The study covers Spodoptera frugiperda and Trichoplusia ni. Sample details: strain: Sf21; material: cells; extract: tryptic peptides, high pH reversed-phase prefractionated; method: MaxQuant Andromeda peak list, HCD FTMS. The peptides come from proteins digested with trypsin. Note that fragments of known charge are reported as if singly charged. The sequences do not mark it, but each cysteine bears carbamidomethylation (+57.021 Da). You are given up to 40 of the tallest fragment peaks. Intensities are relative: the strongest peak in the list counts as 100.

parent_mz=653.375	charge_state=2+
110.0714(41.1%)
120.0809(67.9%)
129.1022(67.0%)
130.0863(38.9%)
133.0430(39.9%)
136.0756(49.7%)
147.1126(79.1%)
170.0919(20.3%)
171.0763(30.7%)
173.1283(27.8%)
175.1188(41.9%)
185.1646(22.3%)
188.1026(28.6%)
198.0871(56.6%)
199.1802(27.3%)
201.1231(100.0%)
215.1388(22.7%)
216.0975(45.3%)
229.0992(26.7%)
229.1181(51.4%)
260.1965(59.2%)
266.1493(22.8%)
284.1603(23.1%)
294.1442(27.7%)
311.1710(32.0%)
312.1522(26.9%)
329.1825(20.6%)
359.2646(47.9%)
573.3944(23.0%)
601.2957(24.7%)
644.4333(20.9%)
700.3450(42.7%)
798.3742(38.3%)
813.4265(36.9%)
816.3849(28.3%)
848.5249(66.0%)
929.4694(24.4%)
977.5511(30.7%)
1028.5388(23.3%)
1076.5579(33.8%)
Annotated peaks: 147.1126 y1 +K | 260.1965 y2 +L | 359.2646 y3 +V | 573.3944 y5 +TI | 644.4333 y6 +A | 848.5249 y8 +GF | 216.0975 b2 +QS | 329.1825 b3 +I | 129.1022 y1-H2O | 130.0863 y1-NH3 | 198.0871 b2-H2O | 311.1710 b3-H2O | 312.1522 b3-NH3 | 816.3849 b8-H2O | 929.4694 b9-H2O | 1028.5388 b10-H2O | 188.1026 a2 | 173.1283 internal SI-CO | 201.1231 internal SI | 215.1388 internal TI | 120.0809 imm. F
Leading candidate: QSIEGFATIVLK
Assignment confidence: very high
Molecular formula: C60H100N14O18 | Monoisotopic mass: 1304.7340 Da | Explained intensity: 59% | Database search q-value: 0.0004 | Neutral mass: 1304.735 Da